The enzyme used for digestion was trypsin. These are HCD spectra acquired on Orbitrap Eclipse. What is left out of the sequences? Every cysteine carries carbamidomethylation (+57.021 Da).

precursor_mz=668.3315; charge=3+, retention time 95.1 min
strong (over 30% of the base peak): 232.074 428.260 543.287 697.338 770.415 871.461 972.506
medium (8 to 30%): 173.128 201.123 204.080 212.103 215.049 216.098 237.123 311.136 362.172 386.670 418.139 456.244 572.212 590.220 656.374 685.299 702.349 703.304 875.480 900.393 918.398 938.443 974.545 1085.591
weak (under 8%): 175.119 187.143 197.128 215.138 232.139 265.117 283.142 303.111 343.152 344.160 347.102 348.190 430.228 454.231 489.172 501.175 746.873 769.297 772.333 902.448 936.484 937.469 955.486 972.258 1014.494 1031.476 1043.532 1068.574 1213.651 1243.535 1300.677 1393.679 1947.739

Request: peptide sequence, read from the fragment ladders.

Since the precursor at m/z 668.3315 has charge 3+, its neutral mass is 2001.973 Da.

y ladder, starting at 19.018 for water plus a proton, read from the C-terminus:
y1 175.119: +156.101 = R
y2 232.139: +57.020 = G
y4 428.260: +196.121 = perhaps P + V (order unknown)
y5 543.287: +115.027 = D
y6 656.374: +113.087 = L/I
y7 770.415: +114.041 = N
y8 871.461: +101.046 = T
y9 972.506: +101.045 = T
y10 1085.591: +113.085 = L/I
y11 1213.651: +128.060 = Q
y12 1300.677: +87.026 = S
Delta mass, final y ion to intact peptide (MH+): 702.30 = a gap, left open

b series, N-terminal residue first, counted from a proton (1.007):
b2 232.074: +231.067 = perhaps A + C(+57.02) (order unknown)
b3 303.111: +71.037 = A
b4 418.139: +115.028 = D
b5 489.172: +71.033 = A
b6 590.220: +101.048 = T
b7 703.304: +113.084 = L/I
b9 918.398: +215.094 = perhaps N + T, or Q + S (order unknown)
b10 1031.476: +113.078 = L/I

Sequence with mass gaps: [231.067 Da]ADATLSQLTTNLD[196.121 Da]GR. Leu and Ile weigh the same, so both are written L.

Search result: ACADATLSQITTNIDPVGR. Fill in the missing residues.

- AC(+57.02): calculated 231.068, observed 231.067
- PV: calculated 196.121, observed 196.121
Peptide mass: 2001.979 Da (calculated).

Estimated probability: 99%
Marked peaks: y1 = 175.119, internal TL-CO = 187.143, internal PV = 197.128, a2 = 204.080, internal TL = 215.138, internal SQ = 216.098, b2 = 232.074, y2 = 232.139, b3 = 303.111, internal CAD = 347.102, b4 = 418.139, y4 = 428.260, internal TLSQ = 430.228, b5 = 489.172, y5 = 543.287, b6-H2O = 572.212, b6 = 590.220, y6 = 656.374, b7-H2O = 685.299, b7 = 703.304, y7 = 770.415, b8-H2O = 772.333, y8 = 871.461, b9-H2O = 900.393, b9 = 918.398, y9-NH3 = 955.486, y9 = 972.506, b10 = 1031.476, y10-NH3 = 1068.574, y10 = 1085.591, y11 = 1213.651, y12 = 1300.677
Likely interfering peptide: SIFYVPETKPSMFDVSR (3+, m/z 668.33): b2 = 201.123, b3 = 348.190, b8 = 937.469, y8 = 938.443, y12 = 1393.679